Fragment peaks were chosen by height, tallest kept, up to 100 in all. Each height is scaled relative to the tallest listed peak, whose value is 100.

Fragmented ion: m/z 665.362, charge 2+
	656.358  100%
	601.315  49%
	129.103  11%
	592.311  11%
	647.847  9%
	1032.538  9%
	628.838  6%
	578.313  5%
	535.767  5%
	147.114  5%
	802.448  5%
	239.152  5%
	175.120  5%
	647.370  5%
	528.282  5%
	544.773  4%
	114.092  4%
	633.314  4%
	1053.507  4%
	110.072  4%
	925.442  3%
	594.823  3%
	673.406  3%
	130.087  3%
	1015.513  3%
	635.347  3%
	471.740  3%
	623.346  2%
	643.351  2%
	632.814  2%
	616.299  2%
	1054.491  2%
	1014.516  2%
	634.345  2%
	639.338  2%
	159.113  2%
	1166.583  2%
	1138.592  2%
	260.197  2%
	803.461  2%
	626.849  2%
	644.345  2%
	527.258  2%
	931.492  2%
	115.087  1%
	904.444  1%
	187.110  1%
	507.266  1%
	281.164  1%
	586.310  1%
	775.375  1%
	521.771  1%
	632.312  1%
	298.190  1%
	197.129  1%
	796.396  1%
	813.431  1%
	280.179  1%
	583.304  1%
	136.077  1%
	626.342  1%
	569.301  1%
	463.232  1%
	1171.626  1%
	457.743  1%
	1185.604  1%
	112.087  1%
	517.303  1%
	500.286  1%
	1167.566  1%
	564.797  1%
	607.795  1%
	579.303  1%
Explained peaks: 147.114 (y1+), 260.197 (y2+), 517.303 (y4+), 673.406 (y5+), 802.448 (y6+), 931.492 (y7+), 1032.538 (y8+), 594.823 (y9++), 298.190 (b2+), 528.282 (b4+), 813.431 (b6+), 471.740 (b7++), 535.767 (b8++), 592.311 (b9++), 129.103 (y1-H2O+), 130.087 (y1-NH3+), 1014.516 (y8-H2O+), 1015.513 (y8-NH3+), 1171.626 (y9-NH3+), 586.310 (y9-NH3++), 280.179 (b2-H2O+), 281.164 (b2-NH3+), 796.396 (b6-NH3+), 925.442 (b7-NH3+), 463.232 (b7-NH3++), 1053.507 (b8-NH3+), 527.258 (b8-NH3++), 1166.583 (b9-NH3+), 583.304 (b9-H2O++), 114.092 (a1+), 500.286 (a4+), 656.358 (precursor-H2O++), 112.087 (R-NH3 immonium)
Rank 1: [+42.0106]-VRTEEREQIK, fairly high
Mods: acetylation on the N-terminus; Molecular formula: C55H96N18O20; Precursor neutral mass: 1328.709 Da

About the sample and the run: Species: Homo sapiens. Conditions of this sample: material: integrin adhesion complexes from keratinocytes; time: 72 h culture; extract: DTBP-crosslinked integrin adhesion complex isolation, in-gel trypsin digestion. The proteins were cleaved with trypsin. Measured on Q Exactive HF.